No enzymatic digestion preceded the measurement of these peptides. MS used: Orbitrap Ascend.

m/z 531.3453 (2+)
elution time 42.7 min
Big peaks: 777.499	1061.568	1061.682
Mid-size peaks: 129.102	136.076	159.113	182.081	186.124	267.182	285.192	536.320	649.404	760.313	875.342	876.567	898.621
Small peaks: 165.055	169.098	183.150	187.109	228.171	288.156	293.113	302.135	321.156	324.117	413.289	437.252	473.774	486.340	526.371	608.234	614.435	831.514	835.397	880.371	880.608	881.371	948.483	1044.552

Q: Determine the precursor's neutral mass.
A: M = (m/z − 1.00728) × 2 = 1060.676 Da.

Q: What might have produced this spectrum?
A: GKVKLVVRY
Confidence: very high

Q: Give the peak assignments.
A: 1061.682 (p), 777.499 (y6), 876.567 (y7), 649.404 (y5), 186.124 (b2), 536.320 (y4), 285.192 (b3), 136.076 (imm Y), 182.081 (y1), 267.182 (b3-18), 880.608 (b8), 437.252 (y3), 526.371 (b5), 413.289 (b4), 321.156 (y2-17), 169.098 (b2-17)

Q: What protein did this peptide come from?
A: Protein lin-7 homolog C (LIN7C, Q9NUP9), residues 165 to 173.

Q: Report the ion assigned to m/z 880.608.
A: The signal at m/z 880.608 is annotated b8: the first 8 residues (GKVKLVVR), charge 1+.

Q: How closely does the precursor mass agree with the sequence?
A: +0.3 ppm, based on a calculated m/z of 531.3451.

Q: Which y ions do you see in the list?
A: y1, y3, y4, y5, y6 and y7.